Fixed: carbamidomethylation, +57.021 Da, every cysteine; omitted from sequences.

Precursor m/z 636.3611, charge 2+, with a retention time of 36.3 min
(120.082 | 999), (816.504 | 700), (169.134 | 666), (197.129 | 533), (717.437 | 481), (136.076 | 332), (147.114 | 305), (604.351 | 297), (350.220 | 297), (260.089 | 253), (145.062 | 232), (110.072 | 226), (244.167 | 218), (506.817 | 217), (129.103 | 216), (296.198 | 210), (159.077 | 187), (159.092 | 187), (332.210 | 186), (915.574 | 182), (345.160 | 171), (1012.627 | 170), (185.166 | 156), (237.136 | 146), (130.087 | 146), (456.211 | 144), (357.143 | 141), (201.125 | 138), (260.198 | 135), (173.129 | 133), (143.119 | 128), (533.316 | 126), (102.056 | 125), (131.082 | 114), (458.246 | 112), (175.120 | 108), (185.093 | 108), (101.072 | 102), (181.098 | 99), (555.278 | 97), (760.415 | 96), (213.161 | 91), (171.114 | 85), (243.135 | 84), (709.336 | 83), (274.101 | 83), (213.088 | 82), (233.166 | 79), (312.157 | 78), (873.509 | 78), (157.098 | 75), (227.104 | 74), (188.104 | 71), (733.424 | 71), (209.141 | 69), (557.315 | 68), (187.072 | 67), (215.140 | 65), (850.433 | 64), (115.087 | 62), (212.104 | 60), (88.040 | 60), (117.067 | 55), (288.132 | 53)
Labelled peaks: 147.114 [y1 +K]; 260.198 [y2 +I]; 533.316 [y4 +CL]; 604.351 [y5 +A]; 717.437 [y6 +I]; 816.504 [y7 +V]; 915.574 [y8 +V]; 1012.627 [y9 +P]; 506.817 [y9++]; 145.062 [b2 +SG]; 260.089 [b3 +D]; 357.143 [b4 +P]; 456.211 [b5 +V]; 555.278 [b6 +V]; 129.103 [y1-H2O]; 130.087 [y1-NH3]; 117.067 [a2]; 296.198 [int PVV]; 312.157 [int DPV]; 345.160 [int IAC]; 458.246 [int IACL]; 88.040 [imm D]
Proposed peptide: SGDPVVIACLIK (99%)
Mods: only the fixed ones; Monoisotopic mass: 1270.6955 Da; Explained intensity: 40%; Backbone bonds with an ion: 9 of 11; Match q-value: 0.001; Neutral mass: 1270.708 Da; Cleavage: one end was not made by the enzyme

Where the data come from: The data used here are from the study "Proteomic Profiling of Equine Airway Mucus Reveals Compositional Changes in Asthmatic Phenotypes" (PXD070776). Organism of origin: Equus caballus. Experimental condition: material: airway mucus from bronchoalveolar lavage fluid; extract: Alcian Blue precipitated mucus pellet, FASP tryptic digest. Proteolytic enzyme: trypsin. Fragment spectra were generated by HCD and measured on Q Exactive HF.